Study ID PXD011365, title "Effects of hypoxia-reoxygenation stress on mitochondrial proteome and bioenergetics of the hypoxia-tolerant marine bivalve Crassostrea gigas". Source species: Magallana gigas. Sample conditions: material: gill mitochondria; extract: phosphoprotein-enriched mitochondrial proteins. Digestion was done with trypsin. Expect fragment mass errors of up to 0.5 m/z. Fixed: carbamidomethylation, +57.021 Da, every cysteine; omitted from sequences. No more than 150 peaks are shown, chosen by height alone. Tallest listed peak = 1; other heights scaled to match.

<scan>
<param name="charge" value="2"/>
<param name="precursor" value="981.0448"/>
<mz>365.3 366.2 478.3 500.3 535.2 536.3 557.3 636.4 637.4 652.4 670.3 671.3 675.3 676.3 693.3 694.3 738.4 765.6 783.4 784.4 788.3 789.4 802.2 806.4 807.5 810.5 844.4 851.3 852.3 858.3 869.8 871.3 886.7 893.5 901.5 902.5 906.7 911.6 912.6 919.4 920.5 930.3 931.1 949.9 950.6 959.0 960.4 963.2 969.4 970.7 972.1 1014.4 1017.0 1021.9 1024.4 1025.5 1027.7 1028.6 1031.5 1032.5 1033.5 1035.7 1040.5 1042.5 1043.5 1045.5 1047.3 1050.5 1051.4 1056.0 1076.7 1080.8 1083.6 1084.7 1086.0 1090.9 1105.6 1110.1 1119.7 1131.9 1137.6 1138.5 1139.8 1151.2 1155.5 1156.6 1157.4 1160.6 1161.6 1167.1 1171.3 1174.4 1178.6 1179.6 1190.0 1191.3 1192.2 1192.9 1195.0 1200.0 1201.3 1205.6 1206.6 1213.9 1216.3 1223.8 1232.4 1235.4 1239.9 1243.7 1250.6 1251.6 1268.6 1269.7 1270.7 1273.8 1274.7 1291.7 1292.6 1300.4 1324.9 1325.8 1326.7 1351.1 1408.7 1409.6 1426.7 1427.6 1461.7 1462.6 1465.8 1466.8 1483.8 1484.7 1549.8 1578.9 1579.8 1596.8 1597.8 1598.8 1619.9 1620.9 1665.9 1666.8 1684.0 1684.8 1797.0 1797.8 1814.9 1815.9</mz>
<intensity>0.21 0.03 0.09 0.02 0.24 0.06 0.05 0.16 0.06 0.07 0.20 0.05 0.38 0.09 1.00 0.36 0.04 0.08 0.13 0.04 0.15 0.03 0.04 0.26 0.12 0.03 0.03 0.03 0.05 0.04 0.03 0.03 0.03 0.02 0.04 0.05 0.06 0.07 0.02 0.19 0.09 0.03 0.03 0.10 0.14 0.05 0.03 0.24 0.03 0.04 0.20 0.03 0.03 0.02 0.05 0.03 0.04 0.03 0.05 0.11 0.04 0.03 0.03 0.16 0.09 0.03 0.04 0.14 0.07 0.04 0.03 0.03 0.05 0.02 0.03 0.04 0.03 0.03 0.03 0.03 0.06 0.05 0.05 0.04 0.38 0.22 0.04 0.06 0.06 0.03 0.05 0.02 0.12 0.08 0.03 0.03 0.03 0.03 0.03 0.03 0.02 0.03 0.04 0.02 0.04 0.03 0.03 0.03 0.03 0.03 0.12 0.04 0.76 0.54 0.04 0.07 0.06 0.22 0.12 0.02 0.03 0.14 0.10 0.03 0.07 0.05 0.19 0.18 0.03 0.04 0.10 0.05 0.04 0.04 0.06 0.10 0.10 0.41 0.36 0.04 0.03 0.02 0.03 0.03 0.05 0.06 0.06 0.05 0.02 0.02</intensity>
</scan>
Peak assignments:
y3 +SMK 365.3
y4 +I 478.3
y5 +G 535.2
y6 +T 636.4
y7 +G 693.3
y8 +L 806.4
y9 +I 919.4
y10 +M 1050.5
y11 +Q 1178.6
y12 +L 1291.7
y14 +GI 1461.7
y16 +AS 1619.9
b5 500.3
b6 +G 557.3
b7 +I 670.3
b8 +L 783.4
b9 +Q 911.6
b10 +M 1042.5
b11 +I 1155.5
b12 +L 1268.6
b13 +G 1325.8
b14 +T 1426.7
b15 +G 1483.8
b16 +I 1596.8
b17 +S 1684.0
b18 +M 1814.9
y7-H2O 675.3
y8-H2O 788.3
y9-H2O 901.5
y10-H2O 1032.5
y11-H2O 1160.6
b9-H2O 893.5
b11-H2O 1137.6
b14-H2O 1408.7
b15-H2O 1465.8
b16-H2O 1578.9
b17-H2O 1665.9
b18-H2O 1797.0
precursor-H2O++ 972.1
y3 isotope 366.2
y5 isotope 536.3
y6 isotope 637.4
b7 isotope 671.3
y7-H2O isotope 676.3
y7 isotope 694.3
b8 isotope 784.4
y8 isotope 807.5
b9 isotope 912.6
y9 isotope 920.5
b10 isotope 1043.5
y10 isotope 1051.4
b11 isotope 1156.6
y11 isotope 1179.6
b12 isotope 1269.7
y12 isotope 1292.6
b13 isotope 1326.7
b14 isotope 1427.6
b16 isotope 1597.8
y16 isotope 1620.9
b17 isotope 1684.8
b18 isotope 1815.9
Leading candidate: DLLASGILQMILGTGISMK
P(correct): 0.99
Explained intensity: 71%
Bonds covered: 15 of 18
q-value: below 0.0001
Observed mass: 1960.075 Da
Order taken from the database: D1-L3, A4-S5